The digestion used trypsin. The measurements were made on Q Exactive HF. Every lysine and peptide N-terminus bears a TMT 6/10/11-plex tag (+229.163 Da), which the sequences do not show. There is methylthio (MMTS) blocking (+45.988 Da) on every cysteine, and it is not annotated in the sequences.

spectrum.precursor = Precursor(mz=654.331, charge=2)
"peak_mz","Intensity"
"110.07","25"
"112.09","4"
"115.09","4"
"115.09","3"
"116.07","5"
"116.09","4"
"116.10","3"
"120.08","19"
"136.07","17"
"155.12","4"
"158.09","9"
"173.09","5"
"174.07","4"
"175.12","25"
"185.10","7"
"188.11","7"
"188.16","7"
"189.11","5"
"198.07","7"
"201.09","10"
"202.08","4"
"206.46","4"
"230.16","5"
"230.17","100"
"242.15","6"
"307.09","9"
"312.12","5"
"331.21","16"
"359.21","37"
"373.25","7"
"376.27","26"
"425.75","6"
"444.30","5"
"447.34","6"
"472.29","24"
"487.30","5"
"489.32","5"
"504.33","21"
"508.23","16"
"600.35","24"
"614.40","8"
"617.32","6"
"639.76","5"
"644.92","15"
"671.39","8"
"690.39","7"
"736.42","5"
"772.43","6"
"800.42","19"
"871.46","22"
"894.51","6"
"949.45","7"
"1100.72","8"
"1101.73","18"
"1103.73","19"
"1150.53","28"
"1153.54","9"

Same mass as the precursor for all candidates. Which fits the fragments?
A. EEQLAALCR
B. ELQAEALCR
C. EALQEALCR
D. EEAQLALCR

Select B (ELQAEALCR).

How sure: confident
Peak labels:
R-NH3 immonium 112.09
y1-NH3 158.09
y1 175.12
cleaved tag 230.17
y2-NH3 307.09
a1 331.21
b1 359.21
a2 444.30
b2 472.29
y4 508.23
b3 600.35
b4 671.39
a5 772.43
b5 800.42
b6 871.46
y8 949.45